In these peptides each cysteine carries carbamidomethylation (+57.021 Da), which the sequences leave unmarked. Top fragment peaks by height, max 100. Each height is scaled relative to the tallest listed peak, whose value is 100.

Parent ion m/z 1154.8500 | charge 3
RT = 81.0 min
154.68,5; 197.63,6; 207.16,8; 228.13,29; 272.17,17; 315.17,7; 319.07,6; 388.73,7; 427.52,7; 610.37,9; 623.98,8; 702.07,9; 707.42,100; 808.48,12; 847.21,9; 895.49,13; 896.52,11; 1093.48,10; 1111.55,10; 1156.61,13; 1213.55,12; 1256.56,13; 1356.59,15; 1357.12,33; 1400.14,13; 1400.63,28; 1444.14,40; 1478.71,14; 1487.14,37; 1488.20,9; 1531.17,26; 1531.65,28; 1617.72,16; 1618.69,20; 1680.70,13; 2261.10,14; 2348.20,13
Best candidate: LNSSSSSSSNSSNEREDFDSTSSSSSTPPLQPR with an M+1 precursor
Posterior probability: 70%
Alternatives: LNSSSSSSSNSSN[+0.9840]EREDFDSTSSSSSTPPLQPR - 20%
Protein: Cullin-4B (CUL4B, Q13620)
Protein positions: 59-91
Precursor neutral mass: 3461.528 Da (M+1 peak)
Assigned peaks (first sequence): y2 at 272.17, y5 at 610.37, y6 at 707.42, y7 at 808.48, y8 at 895.49, y11 at 1156.61, y25++ at 1356.59, y26++ at 1400.14, y28++ at 1487.14, y31++ at 1617.72, b2 at 228.13, b3 at 315.17, b30++ at 1531.65, y26++ 13C at 1400.63

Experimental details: Sample from Homo sapiens. Experimental condition: strain: HEK293T; material: cells; method: Q Exactive, data-dependent MS/MS. The protein sample was treated with trypsin for digestion. Spectra were acquired by HCD fragmentation.